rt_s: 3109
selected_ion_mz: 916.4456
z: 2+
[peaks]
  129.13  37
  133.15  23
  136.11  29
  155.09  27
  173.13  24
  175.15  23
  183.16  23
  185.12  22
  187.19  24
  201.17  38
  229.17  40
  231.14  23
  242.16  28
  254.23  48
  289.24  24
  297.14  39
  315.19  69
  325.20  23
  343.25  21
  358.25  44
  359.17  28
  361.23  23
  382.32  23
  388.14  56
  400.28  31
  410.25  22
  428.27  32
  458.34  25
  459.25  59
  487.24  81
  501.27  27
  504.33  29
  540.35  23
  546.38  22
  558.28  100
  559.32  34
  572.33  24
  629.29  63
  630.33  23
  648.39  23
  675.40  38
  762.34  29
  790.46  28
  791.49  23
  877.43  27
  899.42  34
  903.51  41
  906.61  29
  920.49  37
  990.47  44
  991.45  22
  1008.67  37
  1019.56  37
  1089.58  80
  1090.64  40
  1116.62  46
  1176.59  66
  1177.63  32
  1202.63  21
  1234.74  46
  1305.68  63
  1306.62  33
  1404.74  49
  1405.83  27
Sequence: EANIVESWIDEKENR, 99%
Mods: none; Precursor mass error: +1.0 ppm; Explained intensity: 37%; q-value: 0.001; Order taken from the database: E1-A2, K12-E13
Marked peaks:
- a2, 173.13
- y1, 175.15
- b2-H2O, 183.16
- b2, 201.17
- y2, 289.24
- b3-H2O, 297.14
- b3, 315.19
- a4 or y3-H2O, 400.28
- b4-H2O, 410.25
- b4, 428.27
- y4, 546.38
- y5, 675.40
- y6, 790.46
- y7, 903.51
- y8, 1089.58
- y8 iso1, 1090.64
- y9, 1176.59
- y9 iso1, 1177.63
- y10, 1305.68
- y10 iso1, 1306.62
- y11, 1404.74
- y11 iso1, 1405.83

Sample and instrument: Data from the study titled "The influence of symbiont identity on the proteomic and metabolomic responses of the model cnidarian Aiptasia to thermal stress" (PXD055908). Species: Exaiptasia diaphana. Experimental condition: material: host tissue fraction (symbionts removed). Protease: trypsin. These are HCD spectra acquired on Orbitrap Fusion Lumos. Fragment masses are of low resolution, good to about 0.5 m/z.